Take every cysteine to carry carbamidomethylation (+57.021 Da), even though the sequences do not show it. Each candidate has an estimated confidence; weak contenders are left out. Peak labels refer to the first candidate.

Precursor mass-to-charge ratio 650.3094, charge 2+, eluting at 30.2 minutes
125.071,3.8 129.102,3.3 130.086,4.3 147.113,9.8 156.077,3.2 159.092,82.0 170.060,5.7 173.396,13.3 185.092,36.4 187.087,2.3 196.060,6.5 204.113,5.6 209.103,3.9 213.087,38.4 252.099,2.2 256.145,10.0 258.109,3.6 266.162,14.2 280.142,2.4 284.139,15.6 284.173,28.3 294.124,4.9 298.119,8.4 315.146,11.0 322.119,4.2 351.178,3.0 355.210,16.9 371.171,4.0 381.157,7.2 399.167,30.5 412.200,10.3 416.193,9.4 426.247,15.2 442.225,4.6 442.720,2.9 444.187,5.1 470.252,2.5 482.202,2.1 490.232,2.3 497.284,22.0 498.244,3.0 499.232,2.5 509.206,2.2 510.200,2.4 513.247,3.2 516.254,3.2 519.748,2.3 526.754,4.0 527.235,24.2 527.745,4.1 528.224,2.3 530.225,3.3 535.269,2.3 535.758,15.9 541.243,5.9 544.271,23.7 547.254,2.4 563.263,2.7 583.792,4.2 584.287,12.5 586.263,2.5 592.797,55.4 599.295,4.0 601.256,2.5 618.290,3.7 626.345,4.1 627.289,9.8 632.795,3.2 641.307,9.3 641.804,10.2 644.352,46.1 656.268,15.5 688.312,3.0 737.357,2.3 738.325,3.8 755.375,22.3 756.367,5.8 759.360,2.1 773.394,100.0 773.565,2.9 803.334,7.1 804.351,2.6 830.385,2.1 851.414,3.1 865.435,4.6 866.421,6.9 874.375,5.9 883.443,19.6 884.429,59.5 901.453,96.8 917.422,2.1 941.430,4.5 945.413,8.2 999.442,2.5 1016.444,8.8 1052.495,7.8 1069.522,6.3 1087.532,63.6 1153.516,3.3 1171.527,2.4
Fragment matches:
- y1-H2O, 129.102
- y1-NH3, 130.086
- y1, 147.113
- W immonium, 159.092
- a2, 185.092
- AH internal, 209.103
- b2, 213.087
- PW-CO internal, 256.145
- QE internal, 258.109
- y2-H2O, 266.162
- AAH internal, 280.142
- PW internal, 284.139
- y2, 284.173
- WQ internal, 315.146
- AAAH internal, 351.178
- y3, 355.210
- a3, 371.171
- b3-H2O, 381.157
- b3, 399.167
- PWQ internal, 412.200
- y4, 426.247
- y8-H2O 2+, 442.225
- y8-NH3 2+, 442.720
- WQE internal, 444.187
- y5, 497.284
- b4-NH3, 510.200
- y9-H2O 2+, 535.269
- y9-NH3 2+, 535.758
- PWQE internal, 541.243
- y9 2+, 544.271
- y10-H2O 2+, 583.792
- y10-NH3 2+, 584.287
- y10 2+, 592.797
- precursor-H2O 2+, 641.307
- precursor-NH3 2+, 641.804
- y6, 644.352
- b5, 656.268
- PWQEF internal, 688.312
- y7-NH3, 756.367
- y7, 773.394
- b6, 803.334
- b7, 874.375
- y8-H2O, 883.443
- y8-NH3, 884.429
- y8, 901.453
- a8, 917.422
- b8, 945.413
- b9, 1016.444
- y9-H2O, 1069.522
- y9, 1087.532
- b10, 1153.516
Peptide: DPWQEFAAAHK, 99%
Chemical formula: C60H82N16O17
Calculated mass: 1298.6044 Da
Precursor error: -0.1 ppm
Explained intensity: 81%
Backbone bonds with an ion: 10 of 10
Protein: 30S ribosomal protein S1 (rpsA, A0A0D8FSJ1)
Measured neutral mass: 1298.604 Da
Order taken from the database: none

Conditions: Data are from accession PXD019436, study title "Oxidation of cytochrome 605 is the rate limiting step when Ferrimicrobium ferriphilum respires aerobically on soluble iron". The analysed material came from Ferrimicrobium acidiphilum DSM 19497. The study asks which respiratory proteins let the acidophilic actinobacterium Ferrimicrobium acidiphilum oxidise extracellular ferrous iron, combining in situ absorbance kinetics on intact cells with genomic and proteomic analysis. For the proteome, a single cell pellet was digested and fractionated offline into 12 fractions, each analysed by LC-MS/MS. Sample details: run type: fraction series; strain: DSM 19497; material: cells; fraction: basic reverse phase fraction 08. Protease for the digest: trypsin. Instrument and fragmentation method: Orbitrap Fusion, HCD.